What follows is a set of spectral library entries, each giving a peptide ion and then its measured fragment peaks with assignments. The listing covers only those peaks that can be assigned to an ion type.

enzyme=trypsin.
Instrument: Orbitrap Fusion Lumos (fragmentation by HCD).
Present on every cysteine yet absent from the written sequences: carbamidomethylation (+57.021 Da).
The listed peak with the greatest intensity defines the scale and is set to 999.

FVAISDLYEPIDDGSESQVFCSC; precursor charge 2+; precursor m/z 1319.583
- 179.05 / 35 <y(1)>
- 248.07 / 29 <y(2)-H2O>
- 266.08 / 192 <y(2)>
- 308.11 / 49 <internal FC>
- 318.18 / 58 <b(3)>
- 395.14 / 28 <internal FCS>
- 426.11 / 337 <y(3)>
- 431.27 / 44 <b(4)>
- 573.18 / 413 <y(4)>
- 633.33 / 71 <b(6)>
- 672.25 / 126 <y(5)>
- 746.41 / 129 <b(7)>
- 800.31 / 58 <y(6)>
- 881.48 / 29 <a(8)>
- 887.34 / 125 <y(7)>
- 891.46 / 53 <b(8)-H2O>
- 909.47 / 262 <b(8)>
- 1010.52 / 59 <a(9)>
- 1016.38 / 45 <y(8)>
- 1020.50 / 74 <b(9)-H2O>
- 1038.52 / 829 <b(9)>
- 1103.42 / 33 <y(9)>
- 1160.43 / 79 <y(10)>
- 1248.65 / 129 <b(11)>
- 1275.46 / 54 <y(11)>
- 1363.68 / 30 <b(12)>
- 1364.68 / 35 <b(12) 13C>
- 1390.49 / 146 <y(12)>
- 1478.71 / 38 <b(13)>
- 1582.62 / 47 <y(14)-H2O>
- 1583.61 / 54 <y(14)-NH3>
- 1600.63 / 999 <y(14)>
- 1729.67 / 226 <y(15)>
- 1751.80 / 63 <b(16)>
- 1892.74 / 52 <y(16)>
- 1966.89 / 43 <b(18)>
- 2065.96 / 108 <b(19)>
- 2213.03 / 47 <b(20)>
Confidence: very high

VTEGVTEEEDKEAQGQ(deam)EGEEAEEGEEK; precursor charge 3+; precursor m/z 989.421
- 129.10 / 999 <y(1)-H2O>
- 130.09 / 207 <y(1)-NH3>
- 147.11 / 386 <y(1)>
- 173.13 / 615 <a(2)>
- 183.11 / 651 <b(2)-H2O>
- 201.12 / 600 <b(2)>
- 203.10 / 263 <y(3)++>
- 258.15 / 526 <y(2)-H2O>
- 276.16 / 363 <y(2)>
- 288.12 / 644 <internal TEG>
- 298.10 / 315 <internal GQ(deam)E-H2O>
- 312.16 / 280 <b(3)-H2O>
- 316.11 / 261 <internal GQ(deam)E>
- 359.19 / 368 <a(4)>
- 369.18 / 395 <b(4)-H2O>
- 387.19 / 905 <b(4)>
- 462.22 / 823 <y(4)>
- 573.25 / 227 <y(5)-H2O>
- 591.26 / 612 <y(5)>
- 702.30 / 257 <y(6)-H2O>
- 720.31 / 456 <y(6)>
- 791.34 / 666 <y(7)>
- 920.39 / 470 <y(8)>
- 1106.45 / 852 <y(10)>
- 1217.49 / 231 <y(11)-H2O>
- 1235.49 / 467 <y(11)>
- 1241.00 / 260 <y(22)++>
- 1421.56 / 513 <y(13)>
- 1620.65 / 285 <y(15)>
Confidence: high
Could also be: VTEGVTEEEDKEAQ(deam)GQEGEEAEEGEEK - very low